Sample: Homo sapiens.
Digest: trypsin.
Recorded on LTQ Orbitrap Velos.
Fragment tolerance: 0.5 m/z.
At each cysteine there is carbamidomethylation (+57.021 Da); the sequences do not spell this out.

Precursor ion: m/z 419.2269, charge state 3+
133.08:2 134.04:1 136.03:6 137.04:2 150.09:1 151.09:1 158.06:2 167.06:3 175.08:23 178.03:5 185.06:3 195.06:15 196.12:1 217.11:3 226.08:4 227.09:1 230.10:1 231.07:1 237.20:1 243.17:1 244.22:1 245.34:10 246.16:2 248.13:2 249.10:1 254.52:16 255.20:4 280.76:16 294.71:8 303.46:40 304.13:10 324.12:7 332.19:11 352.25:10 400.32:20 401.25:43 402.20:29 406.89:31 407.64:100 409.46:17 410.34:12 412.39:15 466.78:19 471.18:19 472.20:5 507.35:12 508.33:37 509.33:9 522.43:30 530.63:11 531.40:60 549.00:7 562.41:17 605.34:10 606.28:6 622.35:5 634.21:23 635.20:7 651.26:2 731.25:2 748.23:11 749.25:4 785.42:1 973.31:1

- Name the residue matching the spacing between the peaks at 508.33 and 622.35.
  Taking the difference yields 114.02, in agreement with asparagine (N), residue mass 114.04.

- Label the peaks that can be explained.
  508.33 y4, 622.35 y5 +N, 785.42 y6 +Y, 466.78 y7++ +F, 531.40 y8++ +E, 400.32 y9+++ +H, 195.06 b2 +GH, 324.12 b3 +E, 471.18 b4 +F, 634.21 b5 +Y, 748.23 b6 +N, 605.34 y5-NH3, 522.43 y8-H2O++, 167.06 a2, 136.03 immonium Y, 472.20 b4 isotope, 509.33 y4 isotope, 635.20 b5 isotope, 749.25 b6 isotope

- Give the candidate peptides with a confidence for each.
  GHEFYNPQK[Label:2H(4)]K[Label:2H(4)] (99%)

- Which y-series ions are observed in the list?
  y4, y5, y6, y7, y8 and y9.

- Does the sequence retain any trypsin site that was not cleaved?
  No missed sites.